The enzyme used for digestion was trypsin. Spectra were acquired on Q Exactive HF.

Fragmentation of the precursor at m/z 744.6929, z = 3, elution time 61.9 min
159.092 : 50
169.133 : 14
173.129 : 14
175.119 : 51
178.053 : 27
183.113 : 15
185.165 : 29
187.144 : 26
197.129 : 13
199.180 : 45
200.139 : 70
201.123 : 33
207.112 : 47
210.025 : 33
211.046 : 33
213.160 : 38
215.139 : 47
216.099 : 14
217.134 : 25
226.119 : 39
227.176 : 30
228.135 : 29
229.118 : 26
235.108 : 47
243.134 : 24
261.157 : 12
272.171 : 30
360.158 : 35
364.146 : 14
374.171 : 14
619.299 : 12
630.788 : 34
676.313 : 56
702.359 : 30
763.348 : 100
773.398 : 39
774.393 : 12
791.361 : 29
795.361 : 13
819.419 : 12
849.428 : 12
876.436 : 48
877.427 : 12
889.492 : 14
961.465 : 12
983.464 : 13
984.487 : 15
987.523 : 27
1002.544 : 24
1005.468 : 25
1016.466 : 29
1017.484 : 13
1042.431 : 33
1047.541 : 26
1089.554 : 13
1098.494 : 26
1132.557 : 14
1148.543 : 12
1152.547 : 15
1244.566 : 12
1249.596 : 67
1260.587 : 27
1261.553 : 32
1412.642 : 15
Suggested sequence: YAELTNKYPFELSGGQMQR 0.90
Molecular formula: C99H150N26O31S
Theoretical neutral mass: 2231.0681 Da
Precursor mass error: -5.0 ppm
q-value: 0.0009
Fragment ions: 175.119 (y1), 207.112 (a2), 235.108 (b2), 364.146 (b3), 374.171 (internal-PFE), 619.299 (y5), 676.313 (y6), 763.348 (y7), 876.436 (y8), 983.464 (b8), 1005.468 (y9), 1152.547 (y10), 1249.596 (y11), 1412.642 (y12)